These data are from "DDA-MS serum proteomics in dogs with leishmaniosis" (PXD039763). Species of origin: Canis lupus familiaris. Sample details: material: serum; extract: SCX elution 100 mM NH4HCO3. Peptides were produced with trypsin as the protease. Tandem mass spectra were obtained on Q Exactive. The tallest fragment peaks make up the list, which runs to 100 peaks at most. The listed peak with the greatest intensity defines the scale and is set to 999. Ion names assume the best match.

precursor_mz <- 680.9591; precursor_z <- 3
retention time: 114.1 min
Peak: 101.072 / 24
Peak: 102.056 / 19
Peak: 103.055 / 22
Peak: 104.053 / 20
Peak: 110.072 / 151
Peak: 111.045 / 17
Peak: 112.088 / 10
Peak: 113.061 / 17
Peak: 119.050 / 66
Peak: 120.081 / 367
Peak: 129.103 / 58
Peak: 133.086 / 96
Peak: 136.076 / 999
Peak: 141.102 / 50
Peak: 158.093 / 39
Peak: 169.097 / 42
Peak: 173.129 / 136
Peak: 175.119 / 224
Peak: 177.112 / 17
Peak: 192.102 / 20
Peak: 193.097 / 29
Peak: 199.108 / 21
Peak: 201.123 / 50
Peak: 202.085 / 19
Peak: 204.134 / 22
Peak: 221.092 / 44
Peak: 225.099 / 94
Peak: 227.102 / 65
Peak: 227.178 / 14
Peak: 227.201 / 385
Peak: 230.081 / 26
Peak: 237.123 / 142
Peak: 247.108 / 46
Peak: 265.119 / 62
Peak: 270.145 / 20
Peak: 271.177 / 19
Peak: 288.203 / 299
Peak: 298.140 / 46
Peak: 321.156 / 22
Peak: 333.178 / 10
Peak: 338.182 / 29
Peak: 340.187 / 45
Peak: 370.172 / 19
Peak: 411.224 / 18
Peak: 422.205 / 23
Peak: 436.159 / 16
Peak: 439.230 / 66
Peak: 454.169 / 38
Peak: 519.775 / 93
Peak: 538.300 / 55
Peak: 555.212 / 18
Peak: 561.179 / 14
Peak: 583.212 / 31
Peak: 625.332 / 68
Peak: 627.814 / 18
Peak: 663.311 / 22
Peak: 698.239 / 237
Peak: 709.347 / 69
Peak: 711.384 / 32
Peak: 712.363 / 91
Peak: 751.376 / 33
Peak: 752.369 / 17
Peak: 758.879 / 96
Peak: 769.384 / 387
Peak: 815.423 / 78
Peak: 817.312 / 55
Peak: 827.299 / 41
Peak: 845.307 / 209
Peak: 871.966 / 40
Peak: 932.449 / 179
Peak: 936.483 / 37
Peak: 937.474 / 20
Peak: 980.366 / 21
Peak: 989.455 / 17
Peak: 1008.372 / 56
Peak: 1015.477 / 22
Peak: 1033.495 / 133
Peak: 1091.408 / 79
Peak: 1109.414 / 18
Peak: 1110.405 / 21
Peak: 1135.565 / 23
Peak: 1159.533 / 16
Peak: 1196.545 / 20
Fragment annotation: y1 +R at 175.119; y2 +Y at 338.182; y3 +T at 439.230; y4 +V at 538.300; y5 +S at 625.332; y6 +S at 712.363; y7 +G at 769.384; y8 +Y at 932.449; y9 +T at 1033.495; b2 +HS at 225.099; b5 +GGD at 454.169; b6 +E at 583.212; b7 +D at 698.239; b8 +F at 845.307; b9 +Y at 1008.372; b10 +T at 1109.414; b10^2 at 555.212; y1-NH3 at 158.093; y2-NH3 at 321.156; y3-NH3 at 422.205; y7-H2O at 751.376; y9-H2O at 1015.477; y11-H2O^2 at 663.311; b5-H2O at 436.159; b8-H2O at 827.299; b10-H2O at 1091.408; a8 at 817.312; internal VT-CO at 173.129; internal YG-CO at 193.097; internal VT at 201.123; internal YG at 221.092; internal YT-CO at 237.123; internal YT-H2O at 247.108; internal YT at 265.119; Imm-E at 102.056; Imm-H at 110.072; Imm-R-NH3 at 112.088; Imm-F at 120.081; Imm-Y at 136.076
Assignment: HSGGDEDFYTYGSSVTYR (99%)
Formula: C89H121N23O33
Calculated mass: 2039.8497 Da
Precursor error: +2.8 ppm
Cleavages seen: 14 of 17
Species: Canis lupus
Observed mass: 2039.855 Da
Residues whose order the peaks leave open: H1-S2, G3-D5